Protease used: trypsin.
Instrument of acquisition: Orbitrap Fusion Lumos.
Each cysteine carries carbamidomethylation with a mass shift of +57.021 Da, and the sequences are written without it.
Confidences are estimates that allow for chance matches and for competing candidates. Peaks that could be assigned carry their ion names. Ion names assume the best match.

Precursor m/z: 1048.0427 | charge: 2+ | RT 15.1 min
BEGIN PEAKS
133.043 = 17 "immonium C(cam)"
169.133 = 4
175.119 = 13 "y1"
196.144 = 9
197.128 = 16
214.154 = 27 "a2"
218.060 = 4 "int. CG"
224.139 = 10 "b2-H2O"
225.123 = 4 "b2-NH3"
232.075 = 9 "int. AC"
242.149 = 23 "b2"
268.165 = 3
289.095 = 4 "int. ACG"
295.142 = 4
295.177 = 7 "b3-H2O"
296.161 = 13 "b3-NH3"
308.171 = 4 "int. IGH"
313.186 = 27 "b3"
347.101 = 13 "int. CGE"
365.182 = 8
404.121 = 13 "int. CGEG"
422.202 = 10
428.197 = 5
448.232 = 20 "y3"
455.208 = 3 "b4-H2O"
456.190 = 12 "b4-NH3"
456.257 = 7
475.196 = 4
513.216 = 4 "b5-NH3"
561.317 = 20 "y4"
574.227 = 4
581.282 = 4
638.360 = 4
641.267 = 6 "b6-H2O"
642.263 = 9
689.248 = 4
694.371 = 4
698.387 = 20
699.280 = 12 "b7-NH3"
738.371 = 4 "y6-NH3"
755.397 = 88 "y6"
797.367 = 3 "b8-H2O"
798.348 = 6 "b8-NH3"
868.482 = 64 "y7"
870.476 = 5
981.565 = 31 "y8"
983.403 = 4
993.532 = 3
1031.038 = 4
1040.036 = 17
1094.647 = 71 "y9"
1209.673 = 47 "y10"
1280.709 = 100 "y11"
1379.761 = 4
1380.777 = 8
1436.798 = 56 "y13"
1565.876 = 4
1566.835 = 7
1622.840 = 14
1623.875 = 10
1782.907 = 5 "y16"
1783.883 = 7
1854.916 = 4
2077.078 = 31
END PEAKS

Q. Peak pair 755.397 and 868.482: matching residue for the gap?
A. Gap 113.085: leucine or isoleucine (L/I), residue mass 113.084.

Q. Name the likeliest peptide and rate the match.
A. QLACGEGVADLIIGHLCIR
Certainty: 99%

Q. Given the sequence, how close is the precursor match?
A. That is an error of -0.3 ppm, since the calculated m/z is 1048.0430.

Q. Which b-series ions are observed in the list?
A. b2 and b3.

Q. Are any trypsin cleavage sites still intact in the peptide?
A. None.

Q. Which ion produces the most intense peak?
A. m/z 1280.709 corresponds to y11, i.e. the last 11 residues (ADLIIGHLCIR), charge 1+.